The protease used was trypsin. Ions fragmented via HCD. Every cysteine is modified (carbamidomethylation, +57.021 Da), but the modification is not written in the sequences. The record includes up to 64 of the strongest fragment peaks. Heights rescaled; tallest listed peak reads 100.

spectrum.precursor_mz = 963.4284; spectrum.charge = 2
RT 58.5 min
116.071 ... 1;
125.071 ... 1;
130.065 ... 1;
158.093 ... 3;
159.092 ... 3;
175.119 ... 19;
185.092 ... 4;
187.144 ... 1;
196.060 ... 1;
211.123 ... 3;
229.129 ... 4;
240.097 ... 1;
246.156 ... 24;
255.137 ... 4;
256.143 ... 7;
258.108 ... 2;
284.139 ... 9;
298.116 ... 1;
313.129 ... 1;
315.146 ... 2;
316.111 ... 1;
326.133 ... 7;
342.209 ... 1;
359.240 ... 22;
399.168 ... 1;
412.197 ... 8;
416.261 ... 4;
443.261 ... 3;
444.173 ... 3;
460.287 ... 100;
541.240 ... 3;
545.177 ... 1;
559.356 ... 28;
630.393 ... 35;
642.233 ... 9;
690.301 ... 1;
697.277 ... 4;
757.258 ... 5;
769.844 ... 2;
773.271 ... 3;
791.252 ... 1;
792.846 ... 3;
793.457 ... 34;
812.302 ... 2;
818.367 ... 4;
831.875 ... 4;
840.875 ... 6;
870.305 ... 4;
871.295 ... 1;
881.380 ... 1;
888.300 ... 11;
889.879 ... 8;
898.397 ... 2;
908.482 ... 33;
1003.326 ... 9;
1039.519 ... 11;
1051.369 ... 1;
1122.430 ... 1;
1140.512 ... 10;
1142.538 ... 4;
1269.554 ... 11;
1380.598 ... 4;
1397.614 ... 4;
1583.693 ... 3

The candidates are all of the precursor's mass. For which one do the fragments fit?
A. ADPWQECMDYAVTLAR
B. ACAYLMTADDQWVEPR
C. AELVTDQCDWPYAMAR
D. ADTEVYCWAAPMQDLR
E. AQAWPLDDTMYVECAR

Choose A, ADPWQECMDYAVTLAR.

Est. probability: 99%
Labelled peaks:
ion	m/z
y1-17	158.093
immonium W	159.092
y1	175.119
y2-17	229.129
int. QE-18	240.097
y2	246.156
int. PW-28	256.143
int. QE	258.108
int. PW	284.139
int. WQ	315.146
y3-17	342.209
y3	359.240
int. DPW	399.168
int. PWQ	412.197
y4-17	443.261
y4	460.287
int. PWQE	541.240
y5	559.356
y6	630.393
y7	793.457
b7-17	870.305
y8	908.482
y9	1039.519